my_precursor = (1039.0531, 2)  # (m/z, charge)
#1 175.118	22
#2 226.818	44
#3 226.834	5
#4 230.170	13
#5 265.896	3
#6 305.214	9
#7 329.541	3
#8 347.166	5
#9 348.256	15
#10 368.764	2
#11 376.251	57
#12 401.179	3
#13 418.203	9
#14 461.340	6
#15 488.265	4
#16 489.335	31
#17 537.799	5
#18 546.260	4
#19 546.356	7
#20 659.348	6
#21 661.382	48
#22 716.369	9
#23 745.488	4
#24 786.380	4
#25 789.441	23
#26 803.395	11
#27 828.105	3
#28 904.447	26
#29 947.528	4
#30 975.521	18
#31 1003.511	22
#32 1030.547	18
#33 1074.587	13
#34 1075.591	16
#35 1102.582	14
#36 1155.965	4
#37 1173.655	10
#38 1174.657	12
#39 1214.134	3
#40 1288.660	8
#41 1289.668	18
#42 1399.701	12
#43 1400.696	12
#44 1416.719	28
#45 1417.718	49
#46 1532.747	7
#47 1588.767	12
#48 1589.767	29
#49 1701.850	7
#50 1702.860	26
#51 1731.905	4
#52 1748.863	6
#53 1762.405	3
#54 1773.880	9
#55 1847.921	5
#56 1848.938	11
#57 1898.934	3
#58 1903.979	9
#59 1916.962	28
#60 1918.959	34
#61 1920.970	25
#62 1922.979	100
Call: (tmtpro)-AIGDQWVVTSGLQAGDR
Estimated confidence: 0.99
Alternative assignments: none close
Modified residues: a TMTpro tag on the N-terminus; Elemental formula: C84[13C]7H146N24[15N]2O29; Monoisotopic mass: 2076.0925 Da; Precursor error: -0.4 ppm; Matched intensity: 57%; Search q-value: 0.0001; Measured neutral mass: 2076.092 Da
Labelled peaks: 175.118 y1, 305.214 cleaved tag, 347.166 y3, 348.256 a1, 376.251 b1, 401.179 y4-NH3, 418.203 y4, 461.340 a2, 489.335 b2, 546.260 y5, 546.356 b3, 659.348 y6, 661.382 b4, 716.369 y7, 789.441 b5, 803.395 y8, 904.447 y9, 947.528 a6, 975.521 b6, 1003.511 y10, 1030.547 precursor-NH3^2, 1074.587 b7, 1075.591 b7 iso1, 1102.582 y11, 1173.655 b8, 1174.657 b8 iso1, 1288.660 y12, 1399.701 y13-NH3, 1400.696 y13-NH3 iso1, 1416.719 y13, 1417.718 y13 iso1, 1588.767 y15, 1701.850 y16

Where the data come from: Peptides were produced with trypsin as the protease. Tandem mass spectra were obtained on Orbitrap Fusion Lumos.